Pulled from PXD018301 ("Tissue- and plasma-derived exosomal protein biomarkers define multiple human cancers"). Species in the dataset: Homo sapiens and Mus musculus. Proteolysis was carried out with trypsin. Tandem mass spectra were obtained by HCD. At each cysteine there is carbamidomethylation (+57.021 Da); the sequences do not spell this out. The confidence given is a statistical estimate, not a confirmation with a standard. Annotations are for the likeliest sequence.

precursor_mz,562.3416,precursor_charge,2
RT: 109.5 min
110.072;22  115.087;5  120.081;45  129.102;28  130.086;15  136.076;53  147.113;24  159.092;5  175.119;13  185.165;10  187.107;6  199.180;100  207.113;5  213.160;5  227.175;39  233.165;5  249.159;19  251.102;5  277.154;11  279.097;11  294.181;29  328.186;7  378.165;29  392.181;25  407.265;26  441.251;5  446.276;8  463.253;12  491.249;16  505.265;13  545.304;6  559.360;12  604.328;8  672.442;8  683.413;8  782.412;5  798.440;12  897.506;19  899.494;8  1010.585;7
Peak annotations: {"y1 +K": 147.113, "y2 +F": 294.181, "y3 +L": 407.265, "y5 +YI": 683.413, "y6 +D": 798.440, "y7 +V": 897.506, "y8 +L": 1010.585, "b2 +IL": 227.175, "b5 +VDY": 604.328, "y1-H2O": 129.102, "y1-NH3": 130.086, "y2-NH3": 277.154, "a2": 199.180, "internal LV-CO": 185.165, "internal LV": 213.160, "internal DY-CO": 251.102, "internal DY": 279.097, "internal LVD": 328.186, "internal VDY": 378.165, "internal DYI": 392.181, "internal LVDY": 491.249, "internal DYIL": 505.265, "Imm-F": 120.081, "Imm-Y": 136.076}
Shortlist:
#1 ILVDYILFK (confidence 0.99)
Modified residues: none | Elemental formula: C57H90N10O13 | Backbone bonds with an ion: 8 of 8 | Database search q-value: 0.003 | Protein's organism: Homo sapiens | Termini: one end was not made by the enzyme